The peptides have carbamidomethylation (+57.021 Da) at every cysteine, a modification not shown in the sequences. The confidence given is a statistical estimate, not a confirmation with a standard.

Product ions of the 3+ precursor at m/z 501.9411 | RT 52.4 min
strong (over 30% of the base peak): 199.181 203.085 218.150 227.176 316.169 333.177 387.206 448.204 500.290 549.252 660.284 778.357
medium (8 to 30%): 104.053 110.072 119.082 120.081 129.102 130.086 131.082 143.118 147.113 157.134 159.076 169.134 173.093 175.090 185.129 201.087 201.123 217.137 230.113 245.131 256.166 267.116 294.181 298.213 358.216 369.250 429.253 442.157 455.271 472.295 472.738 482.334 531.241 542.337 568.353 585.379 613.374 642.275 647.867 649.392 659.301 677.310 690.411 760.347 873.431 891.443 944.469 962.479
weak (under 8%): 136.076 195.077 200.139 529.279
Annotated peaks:
* 104.05 = imm. M
* 129.10 = y1-H2O
* 130.09 = y1-NH3
* 147.11 = y1
* 157.13 = int AL-CO
* 175.09 = int MA-CO
* 185.13 = int AL
* 199.18 = a2
* 200.14 = y2-H2O
* 201.12 = y2-NH3
* 203.09 = int MA
* 217.14 = int LM-CO
* 218.15 = y2
* 227.18 = b2
* 230.11 = int TQ
* 245.13 = int LM
* 256.17 = int ALA
* 298.21 = int LAL
* 316.17 = int LMA
* 333.18 = y3
* 358.22 = b3
* 369.25 = int ALAL
* 387.21 = int MALA
* 429.25 = b4
* 448.20 = y4
* 472.74 = y9-H2O^2
* 529.28 = y10-H2O^2
* 531.24 = y5-H2O
* 542.34 = b5
* 549.25 = y5
* 585.38 = a6
* 613.37 = b6
* 659.30 = y6-H2O
* 660.28 = y6-NH3
* 677.31 = y6
* 760.35 = y7-H2O
* 778.36 = y7
* 873.43 = y8-H2O
* 891.44 = y8
* 944.47 = y9-H2O
* 962.48 = y9
Candidate: ILMALALTQTN(deam)DAK
Conf.: firm
Chemical formula: C65H114N16O22S | Share of listed intensity explained: 79% | Bond coverage: 12 of 13 | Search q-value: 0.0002 | Species: Cupriavidus necator | Measured neutral mass: 1502.801 Da | Order not shown by the fragments: none

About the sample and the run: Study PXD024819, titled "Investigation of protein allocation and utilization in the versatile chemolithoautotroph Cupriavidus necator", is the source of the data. In terms of species, the sample is from Cupriavidus necator H16. The sample: strain: H16 (DSM 428); genome: GCA_000009285.2; material: whole cells; setting: chemostat steady state; medium: minimal medium, ammonium limitation (fructose carbon source); dilution rate: 0.25 per hour. Cleavage enzyme: trypsin. The peptide ions were fragmented by HCD; the mass spectrometer was Q Exactive HF.